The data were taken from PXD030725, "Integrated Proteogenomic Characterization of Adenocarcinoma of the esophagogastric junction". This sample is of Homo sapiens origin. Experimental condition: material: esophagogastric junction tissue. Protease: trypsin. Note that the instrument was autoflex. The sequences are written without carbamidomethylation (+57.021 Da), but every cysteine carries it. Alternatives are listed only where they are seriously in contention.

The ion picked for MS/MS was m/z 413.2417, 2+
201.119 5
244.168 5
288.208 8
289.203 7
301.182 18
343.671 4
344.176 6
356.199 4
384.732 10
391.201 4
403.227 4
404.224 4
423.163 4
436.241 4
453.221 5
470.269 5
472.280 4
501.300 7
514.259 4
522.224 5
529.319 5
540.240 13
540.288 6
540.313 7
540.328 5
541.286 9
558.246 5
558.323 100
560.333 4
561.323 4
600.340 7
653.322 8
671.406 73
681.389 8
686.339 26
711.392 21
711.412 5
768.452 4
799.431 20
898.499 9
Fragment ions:
m/z 558.323: y6
m/z 671.406: y7
m/z 301.182: y3
m/z 384.732: y8^2+
m/z 541.286: y6-17
m/z 501.300: y5
m/z 540.313: y6-18
m/z 244.168: y2
m/z 768.452: y8
First choice: GPIGSIGPK [confident, 99%]
PTMs: none
Formula: C37H64N10O11
Bonds covered: 6 of 8
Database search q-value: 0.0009
Source protein: Collagen alpha-3(VI) chain (COL6A3, P12111)
Protein positions: 2044-2052
Taxon: Homo sapiens
Measured neutral mass: 824.469 Da
Order not fixed by the main ion series: S5-I6, P8-K9